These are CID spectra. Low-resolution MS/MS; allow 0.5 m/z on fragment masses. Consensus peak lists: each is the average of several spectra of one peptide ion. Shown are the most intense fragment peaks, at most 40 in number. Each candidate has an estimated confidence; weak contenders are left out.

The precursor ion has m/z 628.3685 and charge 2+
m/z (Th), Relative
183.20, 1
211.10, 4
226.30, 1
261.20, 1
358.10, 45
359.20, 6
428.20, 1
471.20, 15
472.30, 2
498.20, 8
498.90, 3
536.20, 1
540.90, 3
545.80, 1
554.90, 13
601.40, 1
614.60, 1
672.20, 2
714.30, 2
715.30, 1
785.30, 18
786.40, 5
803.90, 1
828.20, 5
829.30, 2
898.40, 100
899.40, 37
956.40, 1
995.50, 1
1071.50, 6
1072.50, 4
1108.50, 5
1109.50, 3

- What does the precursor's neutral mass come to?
  1254.722 Da, obtained as 2 × (m/z − 1.00728).

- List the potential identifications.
  AIDKPFLLPIE
ID confidence: 0.99
Alternative assignments: none found

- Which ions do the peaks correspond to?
  358.10 y3
359.20 y3 isotope
471.20 y4
472.30 y4 isotope
498.20 b9(2+)
554.90 b10(2+)
672.20 b6
785.30 b7
786.40 b7 isotope
898.40 b8
899.40 b8 isotope
995.50 b9
1071.50 y9
1072.50 y9 isotope
1108.50 b10
1109.50 b10 isotope

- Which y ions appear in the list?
  y3, y4 and y9.

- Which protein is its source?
  Elongation factor Tu 2 (tufB, P0CE48), residues 206 to 216 (shared; other genes: 1).